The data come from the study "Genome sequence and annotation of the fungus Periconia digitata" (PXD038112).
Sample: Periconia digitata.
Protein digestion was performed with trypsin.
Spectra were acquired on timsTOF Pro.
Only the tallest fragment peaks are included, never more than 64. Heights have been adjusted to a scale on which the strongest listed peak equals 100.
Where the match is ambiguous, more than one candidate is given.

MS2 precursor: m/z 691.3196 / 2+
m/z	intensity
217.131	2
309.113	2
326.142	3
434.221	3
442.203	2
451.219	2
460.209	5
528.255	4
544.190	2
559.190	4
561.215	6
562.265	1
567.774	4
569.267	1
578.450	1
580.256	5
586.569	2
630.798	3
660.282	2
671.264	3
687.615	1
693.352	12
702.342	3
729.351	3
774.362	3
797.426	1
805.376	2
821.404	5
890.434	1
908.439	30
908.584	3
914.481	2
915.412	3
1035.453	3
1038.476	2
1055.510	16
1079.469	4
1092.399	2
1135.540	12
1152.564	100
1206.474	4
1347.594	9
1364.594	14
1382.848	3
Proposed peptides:
- DNPFSQLEFER - very high
Mods: none
Share of listed intensity explained: 70%
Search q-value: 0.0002
Source protein: DM2 domain-containing protein (PDIGIT_LOCUS3611, A0A9W4UAA6)
Residues: 249-259
Protein's organism: Periconia digitata
Precursor neutral mass: 1380.625 Da
Order not fixed by the main ion series: D1-N2, L7-E8, F9-R11
Marked peaks:
217.131	2	unknown
309.113	2	b3-18
326.142	3	unknown
434.221	3	unknown
442.203	2	unknown
451.219	2	y3
460.209	5	unknown
528.255	4	y8^2
544.190	2	b5-17
559.190	4	unknown
561.215	6	b5
562.265	1	y4-18
567.774	4	y9-18^2
569.267	1	unknown
578.450	1	unknown
580.256	5	unknown
586.569	2	unknown
630.798	3	unknown
660.282	2	unknown
671.264	3	b6-18
687.615	1	unknown
693.352	12	y5
702.342	3	int(PFSQLE)
729.351	3	unknown
774.362	3	unknown
797.426	1	unknown
805.376	2	unknown
821.404	5	y6
890.434	1	y7-18
908.439	30	y7
908.584	3	unknown
914.481	2	unknown
915.412	3	unknown
1035.453	3	unknown
1038.476	2	y8-17
1055.510	16	y8
1079.469	4	unknown
1092.399	2	unknown
1135.540	12	y9-17
1152.564	100	y9
1206.474	4	unknown
1347.594	9	unknown
1364.594	14	unknown
1382.848	3	unknown